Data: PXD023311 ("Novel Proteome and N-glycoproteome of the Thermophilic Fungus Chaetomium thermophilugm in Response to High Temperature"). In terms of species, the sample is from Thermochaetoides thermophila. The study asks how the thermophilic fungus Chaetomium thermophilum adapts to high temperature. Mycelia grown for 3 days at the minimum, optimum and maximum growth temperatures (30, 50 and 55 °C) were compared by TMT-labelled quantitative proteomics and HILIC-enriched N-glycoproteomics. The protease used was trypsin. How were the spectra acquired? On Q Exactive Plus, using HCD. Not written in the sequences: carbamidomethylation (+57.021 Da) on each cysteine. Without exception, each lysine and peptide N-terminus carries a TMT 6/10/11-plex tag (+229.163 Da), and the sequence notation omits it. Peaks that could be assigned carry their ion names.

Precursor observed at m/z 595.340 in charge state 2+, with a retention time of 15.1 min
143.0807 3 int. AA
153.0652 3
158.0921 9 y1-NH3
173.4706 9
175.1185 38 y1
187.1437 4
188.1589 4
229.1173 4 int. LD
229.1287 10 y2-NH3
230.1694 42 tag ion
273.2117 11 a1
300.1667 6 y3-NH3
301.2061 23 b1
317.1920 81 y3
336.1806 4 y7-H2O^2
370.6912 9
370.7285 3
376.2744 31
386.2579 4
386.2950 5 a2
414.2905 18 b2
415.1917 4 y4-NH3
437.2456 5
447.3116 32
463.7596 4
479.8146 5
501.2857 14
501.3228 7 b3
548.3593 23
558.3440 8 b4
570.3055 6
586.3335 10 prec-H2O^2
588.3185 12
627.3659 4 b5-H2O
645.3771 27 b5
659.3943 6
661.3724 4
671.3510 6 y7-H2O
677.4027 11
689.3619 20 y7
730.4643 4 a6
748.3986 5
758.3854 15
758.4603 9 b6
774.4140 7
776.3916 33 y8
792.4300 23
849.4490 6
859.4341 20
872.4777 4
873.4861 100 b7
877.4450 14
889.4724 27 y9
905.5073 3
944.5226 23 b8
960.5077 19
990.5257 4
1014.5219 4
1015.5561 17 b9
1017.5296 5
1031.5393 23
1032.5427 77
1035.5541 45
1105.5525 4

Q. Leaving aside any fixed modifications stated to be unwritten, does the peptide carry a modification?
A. No.

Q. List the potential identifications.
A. ALSGSLDAAR
Estimated probability: 99%

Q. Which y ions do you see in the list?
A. y1, y3, y7, y8 and y9.

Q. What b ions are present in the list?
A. b1, b2, b3, b4, b5, b6, b7, b8 and b9.

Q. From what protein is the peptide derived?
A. Protein transport protein SEC24 (CTHT_0048450, G0SB06, Chaetomium thermophilum), residues 691 to 700.

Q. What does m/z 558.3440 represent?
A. The ion b4 accounts for m/z 558.3440: the first 4 residues (ALSG), charge 1+.